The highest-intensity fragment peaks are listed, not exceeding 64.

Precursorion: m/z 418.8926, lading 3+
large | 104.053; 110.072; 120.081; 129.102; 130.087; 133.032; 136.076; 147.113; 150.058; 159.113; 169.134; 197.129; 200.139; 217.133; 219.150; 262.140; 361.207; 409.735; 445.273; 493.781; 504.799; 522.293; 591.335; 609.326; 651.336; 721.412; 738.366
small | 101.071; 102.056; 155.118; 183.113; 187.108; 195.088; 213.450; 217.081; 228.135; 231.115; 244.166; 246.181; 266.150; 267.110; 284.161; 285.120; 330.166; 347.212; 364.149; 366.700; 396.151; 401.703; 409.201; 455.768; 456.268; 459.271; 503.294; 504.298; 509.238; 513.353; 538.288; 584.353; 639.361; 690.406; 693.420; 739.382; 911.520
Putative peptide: NLSRIHPVSTM - confident
Molecular formula: C53H91N17O16S
Backbone bonds with an ion: 6 of 10
Protein match: L-lactate dehydrogenase B chain (Ldhb, P16125)
Measured neutral mass: 1253.656 Da
Residues whose order the peaks leave open: N1-L2, S3-I5, S9-T10
What each peak is: 721.41 is b6; 200.14 is a2; 150.06 is y1; 104.05 is Imm-M; 110.07 is Imm-H; 493.78 is b9-H2O++; 361.21 is b6++; 409.74 is b7++; 459.27 is b8++; 228.14 is b2; 693.42 is a6; 266.15 is internal PVS-H2O; 584.35 is b5; 284.16 is internal PVS

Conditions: The sample originates from Mus musculus. Experimental condition: strain: C57BL/10J; extract: SDS lysate, MED FASP LysC and trypsin digest. The digesting enzyme was trypsin. Instrument and fragmentation method: Q Exactive HF, HCD.